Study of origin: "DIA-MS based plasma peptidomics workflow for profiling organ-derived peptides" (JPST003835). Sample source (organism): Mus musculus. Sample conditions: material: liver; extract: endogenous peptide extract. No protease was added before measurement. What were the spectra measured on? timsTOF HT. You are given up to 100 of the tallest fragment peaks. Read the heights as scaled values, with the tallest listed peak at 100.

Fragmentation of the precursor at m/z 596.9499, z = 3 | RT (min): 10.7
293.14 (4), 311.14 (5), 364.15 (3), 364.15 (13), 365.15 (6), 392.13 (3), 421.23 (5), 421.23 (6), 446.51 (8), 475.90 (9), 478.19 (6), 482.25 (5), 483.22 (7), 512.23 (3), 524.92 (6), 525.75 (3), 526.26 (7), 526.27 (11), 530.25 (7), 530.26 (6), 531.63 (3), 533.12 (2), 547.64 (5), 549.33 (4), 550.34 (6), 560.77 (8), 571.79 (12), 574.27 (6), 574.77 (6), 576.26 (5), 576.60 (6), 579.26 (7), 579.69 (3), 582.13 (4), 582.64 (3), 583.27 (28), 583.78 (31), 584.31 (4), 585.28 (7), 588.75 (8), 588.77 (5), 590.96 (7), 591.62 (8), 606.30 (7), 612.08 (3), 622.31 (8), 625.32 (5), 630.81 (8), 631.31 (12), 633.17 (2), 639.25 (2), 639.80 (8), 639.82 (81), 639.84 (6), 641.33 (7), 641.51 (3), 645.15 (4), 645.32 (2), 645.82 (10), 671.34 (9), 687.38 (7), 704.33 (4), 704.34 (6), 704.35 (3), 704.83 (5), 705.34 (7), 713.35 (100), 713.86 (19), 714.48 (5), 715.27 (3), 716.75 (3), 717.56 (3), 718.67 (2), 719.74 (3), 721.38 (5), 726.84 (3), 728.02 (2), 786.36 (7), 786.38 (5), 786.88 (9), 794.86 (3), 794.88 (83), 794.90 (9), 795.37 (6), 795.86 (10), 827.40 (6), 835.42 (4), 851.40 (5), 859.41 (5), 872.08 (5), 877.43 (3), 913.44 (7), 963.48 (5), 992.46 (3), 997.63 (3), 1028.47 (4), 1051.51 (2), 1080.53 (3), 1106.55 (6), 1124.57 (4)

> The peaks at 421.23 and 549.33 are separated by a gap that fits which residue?
gap=128.10; residue=lysine (K); residue mass=128.09

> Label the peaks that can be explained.
y2 293.14, y3 421.23, y4 549.33, y6 721.38, y7 835.42, y8 963.48, y8++ 482.25, y9++ 525.75, y10++ 583.27, y11++ 639.82, y12++ 713.35, y12+++ 475.90, y13++ 794.88, y13+++ 530.26, y14++ 859.41, b3 364.15, y6-NH3 704.35, y10-H2O++ 574.27, y11-H2O++ 630.81, y12-H2O++ 704.34, y12-NH3++ 704.83, y13-NH3++ 786.36, b5-H2O 606.30, precursor-H2O+++ 590.96, YF internal 311.14, y10-H2O++ 13C 574.77, y10++ 13C 583.78, y11-H2O++ 13C 631.31

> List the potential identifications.
AEYFLDSQNGDKKHH
Reliability: almost certain, 99%